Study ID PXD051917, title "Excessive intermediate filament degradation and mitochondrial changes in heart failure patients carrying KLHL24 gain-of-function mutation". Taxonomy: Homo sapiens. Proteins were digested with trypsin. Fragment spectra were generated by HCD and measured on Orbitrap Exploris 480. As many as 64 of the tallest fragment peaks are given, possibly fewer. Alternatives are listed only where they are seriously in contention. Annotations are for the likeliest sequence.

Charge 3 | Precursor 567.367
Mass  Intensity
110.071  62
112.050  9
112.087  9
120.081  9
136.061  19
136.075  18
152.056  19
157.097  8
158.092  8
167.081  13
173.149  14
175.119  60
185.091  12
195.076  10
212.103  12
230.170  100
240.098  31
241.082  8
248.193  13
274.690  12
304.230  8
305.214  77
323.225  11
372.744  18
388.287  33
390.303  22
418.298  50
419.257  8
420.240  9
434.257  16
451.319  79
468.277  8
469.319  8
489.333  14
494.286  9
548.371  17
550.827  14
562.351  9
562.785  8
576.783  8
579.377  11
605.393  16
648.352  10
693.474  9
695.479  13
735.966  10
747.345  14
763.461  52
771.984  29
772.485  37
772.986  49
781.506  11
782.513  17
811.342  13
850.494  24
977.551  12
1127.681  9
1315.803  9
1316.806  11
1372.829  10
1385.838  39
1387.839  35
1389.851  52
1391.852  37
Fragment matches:
  305.214 cleaved tag
  390.303 a1
  418.298 b1
  451.319 y1
  469.319 b3²⁺
  562.351 y2-NH3
  579.377 y2
  763.461 y4
  850.494 y5
Shortlist:
#1 [+304.2071]-LK[+304.2071]SPSQK[+304.2071] (fairly confident)
#2 [+304.2071]-LK[+304.2071]SSQPK[+304.2071] (doubtful)
The evidence is split between these peptides.
Modifications: a TMTpro tag on the N-terminus, a TMTpro tag on K2 and a TMTpro tag on K7; Theoretical neutral mass: 1699.0814 Da; Intensity explained: 24%; Bonds covered: 5 of 6; From protein: RNA-binding protein 15 (RBM15, Q96T37); Protein positions: 763-769; Organism: Homo sapiens; Precursor neutral mass: 1699.079 Da